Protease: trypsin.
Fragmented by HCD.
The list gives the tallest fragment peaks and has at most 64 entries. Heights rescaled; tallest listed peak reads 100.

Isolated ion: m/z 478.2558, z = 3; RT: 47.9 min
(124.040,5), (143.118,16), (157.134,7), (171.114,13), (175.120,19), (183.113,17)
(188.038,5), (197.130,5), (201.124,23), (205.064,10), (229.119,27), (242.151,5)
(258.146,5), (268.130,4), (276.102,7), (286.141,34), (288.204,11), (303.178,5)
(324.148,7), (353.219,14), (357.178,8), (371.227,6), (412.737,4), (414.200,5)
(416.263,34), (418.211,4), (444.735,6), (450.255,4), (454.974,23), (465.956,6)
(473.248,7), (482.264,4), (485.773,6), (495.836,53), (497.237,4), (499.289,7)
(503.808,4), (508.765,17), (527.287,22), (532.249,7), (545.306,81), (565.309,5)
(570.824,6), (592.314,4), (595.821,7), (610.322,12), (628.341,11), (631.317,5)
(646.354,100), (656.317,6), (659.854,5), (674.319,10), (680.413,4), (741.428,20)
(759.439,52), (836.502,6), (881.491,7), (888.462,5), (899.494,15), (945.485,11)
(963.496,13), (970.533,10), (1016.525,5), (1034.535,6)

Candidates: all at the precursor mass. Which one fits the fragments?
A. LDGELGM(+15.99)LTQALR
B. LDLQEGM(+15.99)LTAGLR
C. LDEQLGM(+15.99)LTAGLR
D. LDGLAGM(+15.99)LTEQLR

Answer: D

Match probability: 0.99
Identified fragments: y5 646.354, y4 545.306, y6 759.439, b3 286.141, y3 416.263, b2 229.119, a2 201.124, b6 527.287, y6-H2O 741.428, y1 175.120, y9-H2O²⁺ 508.765, int(GL-CO) 143.118, y8-CH4SO 899.494, y8 963.496, int(GL) 171.114, b7-CH4SO 610.322, y8-H2O 945.485, y5-H2O 628.341, y2 288.204, b7 674.319, int(GM(+15.99)) 205.064, y9-CH4SO 970.533, int(DGLA) 357.178, a6 499.289, int(AGM(+15.99)) 276.102, y8-H2O²⁺ 473.248, y9 1034.535, y7-H2O²⁺ 444.735, a3 258.146, y9-H2O 1016.525, int(QL) 242.151, y10-H2O²⁺ 565.309, b3-H2O 268.130